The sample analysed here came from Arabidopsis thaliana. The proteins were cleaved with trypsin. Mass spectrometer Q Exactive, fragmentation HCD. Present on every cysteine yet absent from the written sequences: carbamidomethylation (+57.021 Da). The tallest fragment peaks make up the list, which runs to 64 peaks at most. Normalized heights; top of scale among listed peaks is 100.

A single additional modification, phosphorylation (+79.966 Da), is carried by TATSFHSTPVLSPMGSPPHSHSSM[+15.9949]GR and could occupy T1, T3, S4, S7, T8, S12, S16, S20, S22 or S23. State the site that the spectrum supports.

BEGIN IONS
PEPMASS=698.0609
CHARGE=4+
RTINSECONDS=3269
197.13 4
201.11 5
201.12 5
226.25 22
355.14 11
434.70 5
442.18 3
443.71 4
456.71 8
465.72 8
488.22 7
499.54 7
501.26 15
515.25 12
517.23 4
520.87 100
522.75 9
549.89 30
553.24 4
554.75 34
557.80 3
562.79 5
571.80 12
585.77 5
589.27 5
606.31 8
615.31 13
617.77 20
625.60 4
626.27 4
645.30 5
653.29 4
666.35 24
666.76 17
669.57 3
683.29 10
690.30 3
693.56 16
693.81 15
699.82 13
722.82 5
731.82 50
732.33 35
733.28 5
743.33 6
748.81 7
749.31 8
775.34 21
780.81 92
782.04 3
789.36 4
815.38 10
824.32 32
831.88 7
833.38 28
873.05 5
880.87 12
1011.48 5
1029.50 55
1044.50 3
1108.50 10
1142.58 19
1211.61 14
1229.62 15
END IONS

Result: site S16, TATSFHSTPVLSPMGS[+79.9663]PPHSHSSM[+15.9949]GR. What is seen for y14+++ at 520.87, y12++ at 666.76 and y14++ at 780.81 fits S16 and does not fit S12. Supporting ion data: y10++ at 554.75 and y10 at 1108.50. Fit: S16, not S20. The assignment to S16 agrees with y5 at 553.24, y10++ at 554.75 and y10 at 1108.50, while the assignment to S22 does not.

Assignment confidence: 99%
Peak labels:
520.87	y14+++
780.81	y14++
1029.50	b10
731.82	y14-H3PO4++
732.33	b7
554.75	y10++
824.32	y15++
549.89	y15+++
833.38	b8
617.77	y12-H3PO4++
1142.58	b11
666.76	y12++
693.56	p-H2O++++
1229.62	b12
693.81	p-NH3++++
1211.61	b12-H2O
615.31	b12++
571.80	b11++
515.25	b10++
880.87	y16++
815.38	b8-H2O
683.29	y13-H3PO4++
1108.50	y10
522.75	y10-CH4SO++
465.72	b9++
606.31	b12-H2O++
456.71	b9-H2O++
749.31	y14-CH4SO++ M+1
748.81	y14-CH4SO++
831.88	y16-H3PO4++
645.30	b6
873.05	y24+++
201.12	int(LS)
589.27	y11-H3PO4++
562.79	b11-H2O++
1011.48	b10-H2O
197.13	int(PV)
553.24	y5
1044.50	y10-CH4SO
690.30	y6